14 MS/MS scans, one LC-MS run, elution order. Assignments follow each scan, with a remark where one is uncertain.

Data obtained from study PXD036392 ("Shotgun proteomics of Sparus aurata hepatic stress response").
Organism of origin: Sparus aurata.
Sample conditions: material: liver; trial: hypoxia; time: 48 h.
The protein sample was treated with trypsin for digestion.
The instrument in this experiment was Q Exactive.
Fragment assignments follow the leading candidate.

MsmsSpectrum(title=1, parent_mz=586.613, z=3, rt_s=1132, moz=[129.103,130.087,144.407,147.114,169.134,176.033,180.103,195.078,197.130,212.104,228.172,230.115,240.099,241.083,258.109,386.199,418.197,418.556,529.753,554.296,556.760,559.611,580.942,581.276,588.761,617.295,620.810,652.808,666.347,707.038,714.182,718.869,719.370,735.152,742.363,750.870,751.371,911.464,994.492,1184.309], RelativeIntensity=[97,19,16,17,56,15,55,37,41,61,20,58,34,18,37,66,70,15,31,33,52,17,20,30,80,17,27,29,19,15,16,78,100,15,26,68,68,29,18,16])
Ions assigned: 418.197 = y7++; 588.761 = y10++ +PED; 652.808 = y11++ +K; 750.870 = y13++ +PV; 258.109 = b2 +QE; 386.199 = y7-CH4SO++; 556.760 = y10-CH4SO++; 620.810 = y11-CH4SO++; 718.869 = y13-CH4SO++; 742.363 = y13-NH3++; 240.099 = b2-H2O; 241.083 = b2-NH3; 617.295 = b11-H2O++; 230.115 = a2; 580.942 = precursor-NH3+++; 666.347 = internal PVKPED; 581.276 = precursor-NH3+++ M+1; 719.370 = y13-CH4SO++ M+1; 751.371 = y13++ M+1
Peptide call: QEPVKPEDGRDM(+15.99)ANR
Probability correct: 90%
Modified residues: oxidation on M12
From protein: Ras homolog gene family, member Ab (LOC115583035, A0A671YL65)
Order not shown by the fragments: Q1-E2, P3-V4, P6-D8, G9-R15

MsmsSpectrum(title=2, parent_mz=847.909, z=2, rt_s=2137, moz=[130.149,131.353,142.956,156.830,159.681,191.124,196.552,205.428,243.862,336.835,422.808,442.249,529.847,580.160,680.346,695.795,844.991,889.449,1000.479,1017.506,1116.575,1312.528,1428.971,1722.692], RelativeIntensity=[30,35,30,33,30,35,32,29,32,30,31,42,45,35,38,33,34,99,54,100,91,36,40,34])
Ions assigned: 889.449 = y9; 1017.506 = y10 +Q; 1116.575 = y11 +V; 1000.479 = y10-NH3
Peptide call: SEQSFVQSGQAGQSVR
Probability correct: 60%

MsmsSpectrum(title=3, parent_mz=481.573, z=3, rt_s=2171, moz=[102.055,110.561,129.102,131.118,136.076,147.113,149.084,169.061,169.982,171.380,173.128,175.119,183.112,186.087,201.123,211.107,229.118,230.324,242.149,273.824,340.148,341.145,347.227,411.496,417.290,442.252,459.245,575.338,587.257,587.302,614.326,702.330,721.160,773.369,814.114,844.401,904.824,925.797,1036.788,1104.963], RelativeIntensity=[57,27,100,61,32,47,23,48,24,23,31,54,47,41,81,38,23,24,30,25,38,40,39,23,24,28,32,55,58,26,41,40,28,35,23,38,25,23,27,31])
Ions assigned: 175.119 = y1 +R; 459.245 = y3 +HF; 587.302 = y4 +Q; 702.330 = y5 +D; 773.369 = y6 +A; 844.401 = y7 +A; 242.149 = b2 +LQ; 102.055 = imm. E
Peptide call: LQEVEAADQHFR
Probability correct: 99%
Modified residues: none
From protein: Sorting nexin-1 (SNX1, A0A671VPE9)
Order not shown by the fragments: L1-Q2, E3-E5, H10-F11

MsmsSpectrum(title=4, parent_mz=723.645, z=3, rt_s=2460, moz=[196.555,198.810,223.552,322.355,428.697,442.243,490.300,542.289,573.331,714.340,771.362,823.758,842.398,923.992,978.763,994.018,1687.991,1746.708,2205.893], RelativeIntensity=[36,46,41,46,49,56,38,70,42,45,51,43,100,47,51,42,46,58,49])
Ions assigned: 542.289 = y5; 714.340 = y7 +GD; 771.362 = y8 +G; 842.398 = y9 +A
Peptide call: NSTSESFSESGDVAGGDPNSPK
Probability correct: 60%

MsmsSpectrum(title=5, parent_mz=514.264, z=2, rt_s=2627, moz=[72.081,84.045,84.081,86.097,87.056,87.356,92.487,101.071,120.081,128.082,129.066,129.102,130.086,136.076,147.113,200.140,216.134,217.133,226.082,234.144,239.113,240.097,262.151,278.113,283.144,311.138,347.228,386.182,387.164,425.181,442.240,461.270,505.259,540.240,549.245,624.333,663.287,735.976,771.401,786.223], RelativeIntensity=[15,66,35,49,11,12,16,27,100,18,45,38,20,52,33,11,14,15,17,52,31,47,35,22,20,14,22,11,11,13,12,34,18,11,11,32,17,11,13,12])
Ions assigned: 147.113 = y1 +K; 234.144 = y2 +S; 347.228 = y3 +L; 461.270 = y4 +N; 624.333 = y5 +Y; 771.401 = y6 +F; 129.102 = y1-H2O; 130.086 = y1-NH3; 216.134 = y2-H2O; 239.113 = b2-H2O; 240.097 = b2-NH3; 386.182 = b3-H2O; 387.164 = b3-NH3; 549.245 = b4-H2O; 663.287 = b5-H2O; 101.071 = a1; 505.259 = precursor-H2O++; 278.113 = internal YN; 283.144 = internal FY-CO; 311.138 = internal FY; 425.181 = internal FYN; 84.045 = imm. Q-NH3; 84.081 = imm. K-NH3; 86.097 = imm. L/I; 87.056 = imm. N; 120.081 = imm. F; 136.076 = imm. Y
Peptide call: QQFYNLSK
Probability correct: 99%
Modified residues: none
From protein: Cytoplasmic aconitate hydratase (ACO1, A0A671UBX0)
Order not shown by the fragments: none

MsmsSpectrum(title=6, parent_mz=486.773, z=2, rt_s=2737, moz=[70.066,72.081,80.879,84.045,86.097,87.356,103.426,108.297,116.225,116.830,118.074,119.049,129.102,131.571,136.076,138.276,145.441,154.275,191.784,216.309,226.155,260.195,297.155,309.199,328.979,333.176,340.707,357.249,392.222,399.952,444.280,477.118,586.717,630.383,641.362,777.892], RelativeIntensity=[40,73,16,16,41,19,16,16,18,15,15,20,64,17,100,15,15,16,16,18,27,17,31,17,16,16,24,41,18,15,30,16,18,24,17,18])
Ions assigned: 260.195 = y2 +KL; 357.249 = y3 +P; 444.280 = y4 +S; 630.383 = y6 +SV; 70.066 = imm. P; 72.081 = imm. V; 84.045 = imm. E-H2O; 86.097 = imm. L/I
Peptide call: EGGVSVSPKL
Probability correct: 90%
Modified residues: none
Order not shown by the fragments: E1-V4, S5-V6, K9-L10

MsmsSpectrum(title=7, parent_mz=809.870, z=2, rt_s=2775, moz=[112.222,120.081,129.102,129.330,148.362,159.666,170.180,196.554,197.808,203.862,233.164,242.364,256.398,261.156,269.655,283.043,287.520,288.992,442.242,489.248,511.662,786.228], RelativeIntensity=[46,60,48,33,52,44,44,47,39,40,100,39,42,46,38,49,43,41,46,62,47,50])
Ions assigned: 489.248 = y4; 261.156 = b2 +LF; 129.102 = y1-H2O; 233.164 = a2; 120.081 = imm. F
Peptide call: LFEGENAHMTPMNK
Probability correct: 60%

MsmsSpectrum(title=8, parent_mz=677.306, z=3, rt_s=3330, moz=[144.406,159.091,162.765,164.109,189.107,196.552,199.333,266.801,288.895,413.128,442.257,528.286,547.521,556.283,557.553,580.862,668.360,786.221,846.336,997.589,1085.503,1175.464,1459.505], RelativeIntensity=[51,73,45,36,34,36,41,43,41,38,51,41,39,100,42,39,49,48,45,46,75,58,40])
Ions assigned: 846.336 = y7; 1175.464 = y10 +DDV; 556.283 = b5; 1085.503 = b9; 528.286 = a5; 159.091 = imm. W
Peptide call: GRDQVWLDDVEC(+57.02)SGHEK
Probability correct: 90%
Modified residues: carbamidomethylation on C12
Order not shown by the fragments: G1-V5, W6-L7, E11-K17

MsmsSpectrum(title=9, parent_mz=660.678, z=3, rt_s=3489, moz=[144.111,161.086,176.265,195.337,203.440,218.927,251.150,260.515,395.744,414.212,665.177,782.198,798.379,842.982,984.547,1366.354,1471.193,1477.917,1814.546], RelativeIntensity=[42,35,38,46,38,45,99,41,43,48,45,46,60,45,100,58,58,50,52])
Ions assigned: 984.547 = y8; 251.150 = b2 +LH; 414.212 = b3 +Y; 798.379 = b7
Peptide call: LHYESPAPTPDQIDRLK
Probability correct: 90%
Modified residues: none
From protein: Thymidine phosphorylase (TYMP, A0A671W9R7)
Order not shown by the fragments: L1-H2, E4-A7, P8-T9, P10-K17

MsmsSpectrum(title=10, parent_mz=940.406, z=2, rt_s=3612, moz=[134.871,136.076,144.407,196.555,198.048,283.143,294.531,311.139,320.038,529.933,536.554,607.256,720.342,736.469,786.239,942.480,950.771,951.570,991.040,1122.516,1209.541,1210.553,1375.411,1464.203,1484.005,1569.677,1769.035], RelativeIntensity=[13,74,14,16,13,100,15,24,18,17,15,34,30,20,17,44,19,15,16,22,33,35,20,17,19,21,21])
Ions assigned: 607.256 = y5; 720.342 = y6 +L; 1122.516 = y10; 1209.541 = y11 +S; 1569.677 = y15; 311.139 = b2 +YF; 283.143 = a2; 136.076 = imm. Y; 1210.553 = y11 M+1
Peptide call: YFSSGESSSVELTDDEK
Probability correct: 90%
Modified residues: none
From protein: 10-formyltetrahydrofolate dehydrogenase (ALDH1L2, A0A671WGF7)
Order not shown by the fragments: Y1-F2, S3-E6, S8-E11, T13-K17

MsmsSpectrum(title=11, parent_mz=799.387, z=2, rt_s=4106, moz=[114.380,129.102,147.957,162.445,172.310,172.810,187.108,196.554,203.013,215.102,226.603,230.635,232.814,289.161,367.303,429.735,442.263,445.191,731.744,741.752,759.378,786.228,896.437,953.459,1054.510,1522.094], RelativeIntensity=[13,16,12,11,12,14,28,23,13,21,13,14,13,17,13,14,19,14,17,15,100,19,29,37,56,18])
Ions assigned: 289.161 = y3 +GGR; 759.378 = y7; 896.437 = y8 +H; 953.459 = y9 +G; 1054.510 = y10 +T; 215.102 = b2 +DV; 187.108 = a2
Peptide call: DVSELTGHPEMLGGR
Probability correct: 90%
Modified residues: none
From protein: Bifunctional purine biosynthesis protein ATIC (ATIC, A0A671X2J0)
Order not shown by the fragments: D1-V2, S3-L5, P9-L12, G13-R15

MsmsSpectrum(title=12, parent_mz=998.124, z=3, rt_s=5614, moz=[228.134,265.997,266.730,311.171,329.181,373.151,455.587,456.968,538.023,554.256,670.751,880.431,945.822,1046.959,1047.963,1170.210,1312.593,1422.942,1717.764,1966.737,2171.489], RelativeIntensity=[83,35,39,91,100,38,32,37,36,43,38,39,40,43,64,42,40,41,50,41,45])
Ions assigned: 880.431 = y7; 1717.764 = y14; 1046.959 = y17++ +PYD; 228.134 = b2 +IN; 329.181 = b3 +T; 311.171 = b3-H2O; 1047.963 = b18-H2O++
Peptide call: INTLNQDTPYDYGSVMHYHQYAFSK
Probability correct: 60%

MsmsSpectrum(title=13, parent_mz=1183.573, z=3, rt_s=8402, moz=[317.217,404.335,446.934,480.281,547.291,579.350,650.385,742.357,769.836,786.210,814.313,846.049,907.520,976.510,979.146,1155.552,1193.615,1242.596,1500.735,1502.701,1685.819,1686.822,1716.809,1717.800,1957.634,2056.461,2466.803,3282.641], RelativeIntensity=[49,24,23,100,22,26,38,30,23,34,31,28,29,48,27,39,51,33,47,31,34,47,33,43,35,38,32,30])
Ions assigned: 317.217 = y3 +VAK; 480.281 = y4 +Y; 579.350 = y5 +V; 650.385 = y6 +A; 907.520 = y9 +SGL; 1193.615 = y12 +GND; 1500.735 = y15 +GSY; 1716.809 = y17 +SE; 1155.552 = b10; 1242.596 = b11 +S; 1685.819 = b16; 742.357 = b14-H2O++; 1686.822 = b16 M+1; 1717.800 = y17 M+1
Peptide call: LPQHLSMSNFSTASLAFSEGSYGNDSGLAVYVAK
Probability correct: 90%
Modified residues: none
From protein: (S)-2-hydroxy-acid oxidase (hao1, A0A671VAE1)
Order not shown by the fragments: L1-F10, T12-A16, S18-E19, G20-Y22, G23-D25, S26-L28, V32-K34

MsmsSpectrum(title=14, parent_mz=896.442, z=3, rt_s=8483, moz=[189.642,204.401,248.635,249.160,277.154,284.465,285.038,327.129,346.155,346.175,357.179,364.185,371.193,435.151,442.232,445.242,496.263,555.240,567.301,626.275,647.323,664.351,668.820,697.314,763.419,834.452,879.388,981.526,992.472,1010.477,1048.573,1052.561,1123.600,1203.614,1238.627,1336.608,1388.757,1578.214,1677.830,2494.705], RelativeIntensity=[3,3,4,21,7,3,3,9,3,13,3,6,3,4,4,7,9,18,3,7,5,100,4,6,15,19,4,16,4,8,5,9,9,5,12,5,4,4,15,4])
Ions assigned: 496.263 = y4; 248.635 = y4++; 567.301 = y5 +A; 664.351 = y6 +P; 763.419 = y7 +V; 834.452 = y8 +A; 981.526 = y9 +F; 1052.561 = y10 +A; 1123.600 = y11 +A; 1238.627 = y12 +D; 1677.830 = y16; 277.154 = b2 +YI; 364.185 = b3 +S; 1010.477 = b9; 1336.608 = b12 +PDN; 647.323 = y6-NH3; 346.175 = b3-H2O; 445.242 = b4-H2O; 879.388 = b8-H2O; 992.472 = b9-H2O; 249.160 = a2; 327.129 = internal PDN; 371.193 = internal IDAA; 435.151 = internal GFDD; 555.240 = internal PDNID; 626.275 = internal PDNIDA
Peptide call: YISVGFDDIPDNIDAAFAVPAPSHR
Probability correct: 99%
Modified residues: none
From protein: Vitronectin (VTN, A0A671WA49)
Order not shown by the fragments: Y1-I2, V4-I9, P10-N12, P22-R25